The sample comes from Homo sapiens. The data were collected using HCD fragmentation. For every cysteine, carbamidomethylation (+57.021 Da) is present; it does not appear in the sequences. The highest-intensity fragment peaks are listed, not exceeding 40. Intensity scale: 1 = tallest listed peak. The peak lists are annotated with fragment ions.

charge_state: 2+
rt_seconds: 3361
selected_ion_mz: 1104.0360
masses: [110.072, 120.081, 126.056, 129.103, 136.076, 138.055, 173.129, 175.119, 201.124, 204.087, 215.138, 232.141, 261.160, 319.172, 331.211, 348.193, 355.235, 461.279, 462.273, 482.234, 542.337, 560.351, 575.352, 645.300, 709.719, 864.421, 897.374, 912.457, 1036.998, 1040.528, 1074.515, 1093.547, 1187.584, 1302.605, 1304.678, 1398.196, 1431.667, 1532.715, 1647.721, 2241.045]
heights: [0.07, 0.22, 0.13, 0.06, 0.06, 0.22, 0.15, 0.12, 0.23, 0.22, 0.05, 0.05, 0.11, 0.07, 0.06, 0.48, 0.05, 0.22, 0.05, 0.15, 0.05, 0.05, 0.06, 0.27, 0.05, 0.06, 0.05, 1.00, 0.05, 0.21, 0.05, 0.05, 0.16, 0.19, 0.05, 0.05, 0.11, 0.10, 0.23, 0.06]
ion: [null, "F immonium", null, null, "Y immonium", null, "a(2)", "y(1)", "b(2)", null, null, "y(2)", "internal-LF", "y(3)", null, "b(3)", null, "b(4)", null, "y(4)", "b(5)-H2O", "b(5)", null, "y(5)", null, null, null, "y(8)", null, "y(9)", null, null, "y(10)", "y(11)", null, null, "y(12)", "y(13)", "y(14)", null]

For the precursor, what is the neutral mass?
Neutral mass: 2206.057 Da; formula: (m/z − 1.00728) × 2.

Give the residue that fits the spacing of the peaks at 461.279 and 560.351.
The match is valine (V): gap 99.072, residue mass 99.068.

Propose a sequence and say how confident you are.
  SLFLVDTEDFQPGLYYSGR (confidence 0.99)

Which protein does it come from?
Alsin (ALS2, Q96Q42), residues 622 to 640.

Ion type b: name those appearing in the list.
b2, b3, b4 and b5.

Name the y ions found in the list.
y1, y2, y3, y4, y5, y8, y9, y10, y11, y12, y13 and y14.

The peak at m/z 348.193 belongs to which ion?
m/z 348.193 corresponds to b(3), i.e. the first 3 residues (SLF), charge 1+.